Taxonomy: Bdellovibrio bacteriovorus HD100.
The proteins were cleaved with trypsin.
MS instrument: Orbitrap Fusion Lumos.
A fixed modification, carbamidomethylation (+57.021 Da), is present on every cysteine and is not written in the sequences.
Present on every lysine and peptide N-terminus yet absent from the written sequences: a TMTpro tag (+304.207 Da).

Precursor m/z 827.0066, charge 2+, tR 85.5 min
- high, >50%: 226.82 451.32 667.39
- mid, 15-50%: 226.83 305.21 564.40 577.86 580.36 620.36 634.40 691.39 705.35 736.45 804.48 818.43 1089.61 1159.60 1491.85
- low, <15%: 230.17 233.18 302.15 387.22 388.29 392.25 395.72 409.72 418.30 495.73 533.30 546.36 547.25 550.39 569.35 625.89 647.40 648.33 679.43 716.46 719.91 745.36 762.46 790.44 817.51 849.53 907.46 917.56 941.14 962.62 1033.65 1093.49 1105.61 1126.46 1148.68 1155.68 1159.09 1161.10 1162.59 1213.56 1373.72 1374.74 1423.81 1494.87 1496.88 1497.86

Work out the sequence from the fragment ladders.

The neutral mass of the precursor (m/z 827.0066, 2+) is 1651.999 Da.

The y-ion series, read from the C-terminus, with a start of 19.018 (water plus a proton):
y1 451.32: +432.30 = K(+304.21)
y2 564.40: +113.08 = L/I
y3 679.43: +115.03 = D
y4 736.45: +57.02 = G
y5 849.53: +113.08 = L/I
y6 962.62: +113.09 = L/I
y7 1033.65: +71.03 = A
y8 1148.68: +115.03 = D
From the last y ion up to MH+: 504.33 = a gap consistent with L/I + S, or T + V, after taking off the terminal +304.21

From a start of one proton (1.007), the b ions read from the N-terminal end:
b1 392.25: +391.24 = S with the terminal +304.21
b3 620.36: +228.11 = a gap consistent with D + L/I, or E + V, or M + P
b4 691.39: +71.03 = A
b5 804.48: +113.09 = L/I
b6 917.56: +113.08 = L/I
b8 1089.61: +172.05 = a gap consistent with D + G
Step from the last b ion to MH+ less water: 545.39 = a gap consistent with K(+304.21) + L/I

b 392.25 plus y 1148.68 differs from the neutral mass plus two protons by 113.08 = L/I

Result: SLDAIIGDIK, 1652.001 Da (calculated). The mass differences alone cannot distinguish L from I.

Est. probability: 99%
Peak labels:
451.32 → y1
564.40 → y2
679.43 → y3
736.45 → y4
849.53 → y5
962.62 → y6
1033.65 → y7
1148.68 → y8
392.25 → b1
620.36 → b3
691.39 → b4
804.48 → b5
917.56 → b6
1089.61 → b8
305.21 → intact tag